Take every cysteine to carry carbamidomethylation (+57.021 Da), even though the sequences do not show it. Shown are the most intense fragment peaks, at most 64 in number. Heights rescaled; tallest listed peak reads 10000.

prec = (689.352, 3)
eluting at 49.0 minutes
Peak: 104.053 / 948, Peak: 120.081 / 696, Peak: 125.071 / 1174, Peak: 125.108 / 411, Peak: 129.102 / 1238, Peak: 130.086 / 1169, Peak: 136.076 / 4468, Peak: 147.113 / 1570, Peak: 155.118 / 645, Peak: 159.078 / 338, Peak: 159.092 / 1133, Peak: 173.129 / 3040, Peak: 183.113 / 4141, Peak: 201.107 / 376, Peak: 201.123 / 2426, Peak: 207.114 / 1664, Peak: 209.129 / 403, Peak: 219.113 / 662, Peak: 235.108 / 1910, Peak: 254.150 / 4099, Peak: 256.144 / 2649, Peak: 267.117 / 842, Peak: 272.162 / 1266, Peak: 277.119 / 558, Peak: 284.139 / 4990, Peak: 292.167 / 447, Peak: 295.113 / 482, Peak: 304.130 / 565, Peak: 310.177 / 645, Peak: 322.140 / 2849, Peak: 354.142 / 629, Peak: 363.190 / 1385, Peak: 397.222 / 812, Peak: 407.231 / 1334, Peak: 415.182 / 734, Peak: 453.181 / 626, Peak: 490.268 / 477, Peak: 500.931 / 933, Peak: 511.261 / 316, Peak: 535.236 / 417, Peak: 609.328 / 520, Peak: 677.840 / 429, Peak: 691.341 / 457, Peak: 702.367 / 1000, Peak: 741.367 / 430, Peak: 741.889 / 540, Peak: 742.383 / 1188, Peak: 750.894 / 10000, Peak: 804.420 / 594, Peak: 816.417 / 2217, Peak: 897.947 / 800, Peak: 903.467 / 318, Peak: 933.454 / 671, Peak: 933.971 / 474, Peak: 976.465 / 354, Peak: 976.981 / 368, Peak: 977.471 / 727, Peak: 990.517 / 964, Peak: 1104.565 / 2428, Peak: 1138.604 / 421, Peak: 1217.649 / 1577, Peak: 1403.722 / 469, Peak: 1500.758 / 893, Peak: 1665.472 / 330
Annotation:
104.053,immonium M
129.102,y1-H2O+
130.086,y1-NH3+
136.076,immonium Y
147.113,y1+
159.078,internal-SA
159.092,immonium W
173.129,a2+
183.113,b2-H2O+
201.123,b2+
207.114,internal-AY-CO
235.108,internal-AY
254.150,b3-H2O+
256.144,internal-PW-CO
267.117,internal-YM-CO
272.162,b3+
284.139,internal-PW
295.113,internal-YM
304.130,internal-SAY-H2O
322.140,internal-SAY
363.190,y3+
397.222,internal-PWI
415.182,internal-MPW
453.181,internal-SAYM
535.236,y5+
609.328,y11++
691.341,y6+
702.367,y12++
741.889,y13-H2O++
742.383,y13-NH3++
750.894,y13++
804.420,y7+
816.417,y14++
897.947,y15++
976.981,y17++
990.517,y9+
1104.565,y10+
1217.649,y11+
1403.722,y12+
Call: LSAYMPWINSVLRGDSEK (near certain)
Mods: none; Cleavages seen: 14 of 17; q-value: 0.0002

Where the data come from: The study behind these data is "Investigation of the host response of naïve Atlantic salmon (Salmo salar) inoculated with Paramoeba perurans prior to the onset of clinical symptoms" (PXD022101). Sample source (organism): Salmo salar. Recorded for this sample: material: blood serum. Digestion enzyme: trypsin. Spectra were recorded on Q Exactive using HCD fragmentation.